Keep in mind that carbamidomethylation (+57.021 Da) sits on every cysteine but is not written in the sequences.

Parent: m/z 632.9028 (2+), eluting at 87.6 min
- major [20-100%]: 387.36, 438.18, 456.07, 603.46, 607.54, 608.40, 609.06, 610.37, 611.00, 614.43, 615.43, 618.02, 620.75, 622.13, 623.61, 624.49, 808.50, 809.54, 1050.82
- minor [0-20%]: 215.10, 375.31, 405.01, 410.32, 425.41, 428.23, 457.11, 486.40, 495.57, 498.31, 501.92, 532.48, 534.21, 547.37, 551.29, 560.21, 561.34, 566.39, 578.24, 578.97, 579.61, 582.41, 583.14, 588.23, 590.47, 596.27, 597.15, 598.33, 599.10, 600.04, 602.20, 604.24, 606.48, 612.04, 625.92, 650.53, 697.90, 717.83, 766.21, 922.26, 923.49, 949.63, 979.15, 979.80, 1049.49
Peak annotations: prec-H2O++ (623.61); y7+ (809.54); y10+ (1050.82); b5+ (456.07); b5-H2O+ (438.18); y3+ (387.36); y9+ (979.80); y5-NH3+ or y11++ (582.41); b2+ (215.10); b10+ (949.63); y4+ (486.40)
Rank 1: TLAGLPLLVAYK[Label:13C(6)]
Estimated confidence: 0.99
Other candidates: none found
Chemical formula: C55[13C]6H103N13O15
Monoisotopic mass: 1263.7898 Da
Error: +1.0 ppm
Backbone bonds with an ion: 6 of 11
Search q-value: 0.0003
From protein: Eukaryotic translation initiation factor 5B (Eif5b, Q05D44)
Protein's organism: Mus musculus
Measured neutral mass: 1263.791 Da

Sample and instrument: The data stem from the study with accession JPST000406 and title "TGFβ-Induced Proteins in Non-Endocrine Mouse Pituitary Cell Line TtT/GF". The sample is from Mus musculus. The study asks which proteins are induced by TGFβ in the mouse pituitary cell line TtT/GF, which has folliculostellate and pericyte-like properties. SILAC was used: vehicle-treated cells in light medium were mixed with heavy-labelled cells treated with TGFβ or with the TGFβ receptor I inhibitor SB431542, in three experiments, with fractionated samples measured twice. Conditions of this sample: strain: TtT/GF; material: cultured cells; silac mix: vehicle (light) and SB431542 TGFβ receptor I inhibitor (heavy); fraction: fraction 20. The sample was digested using trypsin. MS used: LTQ Orbitrap. Fragment masses are of low resolution, good to about 0.5 m/z.